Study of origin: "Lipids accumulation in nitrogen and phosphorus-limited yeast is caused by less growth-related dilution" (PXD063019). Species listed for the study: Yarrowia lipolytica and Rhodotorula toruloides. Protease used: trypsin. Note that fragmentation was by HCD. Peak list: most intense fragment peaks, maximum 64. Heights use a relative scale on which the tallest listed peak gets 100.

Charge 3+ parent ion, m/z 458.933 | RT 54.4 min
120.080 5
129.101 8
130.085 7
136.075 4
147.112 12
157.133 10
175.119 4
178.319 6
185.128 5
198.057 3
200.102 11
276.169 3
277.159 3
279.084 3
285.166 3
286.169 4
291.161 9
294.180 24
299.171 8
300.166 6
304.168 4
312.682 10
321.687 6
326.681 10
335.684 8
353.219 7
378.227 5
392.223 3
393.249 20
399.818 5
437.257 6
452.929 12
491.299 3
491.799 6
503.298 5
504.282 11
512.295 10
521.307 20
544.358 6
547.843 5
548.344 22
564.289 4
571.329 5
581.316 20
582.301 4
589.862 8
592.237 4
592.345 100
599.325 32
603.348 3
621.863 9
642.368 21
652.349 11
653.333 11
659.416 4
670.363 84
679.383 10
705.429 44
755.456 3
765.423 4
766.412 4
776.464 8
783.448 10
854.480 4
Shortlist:
1) QRLGGSALAQVFK | 99%
Modifications: none
Calculated mass: 1373.7779 Da
Bond coverage: 9 of 12
Measured neutral mass: 1373.777 Da
Peak assignments: 120.080: imm F, 129.101: y1-H2O, 130.085: y1-NH3, 147.112: y1, 157.133: internal AL-CO, 185.128: internal AL, 200.102: internal AQ, 276.169: y2-H2O, 285.166: b2, 291.161: b6-H2O++, 294.180: y2, 299.171: internal AQV, 300.166: b6++, 326.681: b7-H2O++, 335.684: b7++, 353.219: y6++, 392.223: b8++, 393.249: y3, 437.257: b4-H2O, 452.929: p-H2O+++, 503.298: y4-H2O, 504.282: y4-NH3, 512.295: b5, 521.307: y4, 571.329: a6, 581.316: b6-H2O, 582.301: b6-NH3, 592.345: y5, 599.325: b6, 642.368: a7, 652.349: b7-H2O, 653.333: b7-NH3, 670.363: b7, 705.429: y6, 755.456: a8, 766.412: b8-NH3, 776.464: y7, 783.448: b8, 854.480: b9